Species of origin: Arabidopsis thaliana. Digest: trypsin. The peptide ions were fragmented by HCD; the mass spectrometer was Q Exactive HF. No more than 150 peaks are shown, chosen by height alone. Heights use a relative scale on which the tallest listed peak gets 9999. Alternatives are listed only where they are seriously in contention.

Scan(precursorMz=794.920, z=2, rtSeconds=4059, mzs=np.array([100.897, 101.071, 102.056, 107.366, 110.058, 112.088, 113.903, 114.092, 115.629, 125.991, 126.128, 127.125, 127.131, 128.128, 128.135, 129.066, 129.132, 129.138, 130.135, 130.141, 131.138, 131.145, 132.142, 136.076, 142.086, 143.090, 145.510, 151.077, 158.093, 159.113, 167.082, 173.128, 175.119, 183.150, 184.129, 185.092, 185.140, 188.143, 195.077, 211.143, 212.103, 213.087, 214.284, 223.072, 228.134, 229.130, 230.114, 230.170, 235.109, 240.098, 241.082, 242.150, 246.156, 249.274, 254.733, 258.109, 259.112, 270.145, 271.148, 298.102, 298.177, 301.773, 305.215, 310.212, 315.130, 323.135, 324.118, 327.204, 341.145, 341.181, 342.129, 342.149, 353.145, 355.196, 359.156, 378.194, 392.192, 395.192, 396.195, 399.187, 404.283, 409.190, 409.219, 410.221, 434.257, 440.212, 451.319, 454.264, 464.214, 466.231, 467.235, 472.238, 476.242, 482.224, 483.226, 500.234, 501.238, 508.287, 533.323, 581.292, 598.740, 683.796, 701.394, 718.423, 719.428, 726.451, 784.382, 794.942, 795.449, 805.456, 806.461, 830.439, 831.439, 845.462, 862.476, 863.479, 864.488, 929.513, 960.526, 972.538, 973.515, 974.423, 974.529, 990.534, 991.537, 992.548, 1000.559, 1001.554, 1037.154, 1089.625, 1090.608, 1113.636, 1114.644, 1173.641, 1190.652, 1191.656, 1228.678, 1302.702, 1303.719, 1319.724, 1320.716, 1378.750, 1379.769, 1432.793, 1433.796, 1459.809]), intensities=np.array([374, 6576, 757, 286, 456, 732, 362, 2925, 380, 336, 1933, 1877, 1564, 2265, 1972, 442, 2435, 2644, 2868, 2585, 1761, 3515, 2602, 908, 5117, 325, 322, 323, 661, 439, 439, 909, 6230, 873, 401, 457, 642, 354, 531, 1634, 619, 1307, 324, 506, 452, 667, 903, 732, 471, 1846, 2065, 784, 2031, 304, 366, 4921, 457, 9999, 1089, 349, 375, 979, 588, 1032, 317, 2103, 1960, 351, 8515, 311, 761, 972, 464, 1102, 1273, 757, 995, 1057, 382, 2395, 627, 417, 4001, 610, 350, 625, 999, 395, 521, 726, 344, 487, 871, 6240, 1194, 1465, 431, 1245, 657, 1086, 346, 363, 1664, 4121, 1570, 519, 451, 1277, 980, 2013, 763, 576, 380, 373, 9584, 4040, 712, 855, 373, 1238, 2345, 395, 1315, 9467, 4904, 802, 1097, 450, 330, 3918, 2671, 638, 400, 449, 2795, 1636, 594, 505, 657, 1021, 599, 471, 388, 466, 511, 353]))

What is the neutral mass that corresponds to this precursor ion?
Applying (m/z − 1.00728) × 2 yields 1587.825 Da.

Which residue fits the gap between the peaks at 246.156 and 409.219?
The spacing comes out at 163.063. That corresponds to tyrosine (Y), residue mass 163.063.

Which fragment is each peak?
ion	m/z
y1	175.119
y2	246.156
y3	409.219
y4	508.287
y6	718.423
y7	805.456
y8	862.476
y9	990.534
y11	1190.652
b1	142.086
b2	270.145
b3	399.187
b4	500.234
b7	784.382
y1-NH3	158.093
y2-NH3	229.130
y3-NH3	392.192
y6-NH3	701.394
y9-NH3	973.515
b4-H2O	482.224
b5-H2O	581.292
a1	114.092
a2	242.150
a4	472.238
int SP-H2O	167.082
int PL-CO	183.150
int SP	185.092
int PL	211.143
int VQ	228.134
int QE-CO	230.114
int YA	235.109
int QE-H2O	240.098
int QE	258.109
int SPL	298.177
int PLV	310.212
int QET-H2O	341.145
int GSPL	355.196
int QET	359.156
Q immonium	101.071
E immonium	102.056
R-NH3 immonium	112.088
Y immonium	136.076
reporter	126.128
reporter	127.125
reporter	127.131
reporter	128.128
reporter	128.135
reporter	129.132
reporter	129.138
reporter	130.135
reporter	130.141
reporter	131.138
reporter	131.145
reporter	132.142
b1 13C	143.090
int QE 13C	259.112
b2 13C	271.148
int QET-H2O 13C	342.149
y3 13C	410.221
b4-H2O 13C	483.226
b4 13C	501.238
y6 13C	719.428
y7 13C	806.461
y8 13C	863.479
y8 13C2	864.488
y9 13C	991.537
y9 13C2	992.548
y11 13C	1191.656

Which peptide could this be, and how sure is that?
(+42.01)-VQETVQGSPLVYAR
Estimated probability: 99%

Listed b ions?
b1, b2, b3, b4 and b7.

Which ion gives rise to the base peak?
Assignment for m/z 270.145: b2, i.e. the first 2 residues (VQ), charge 1+.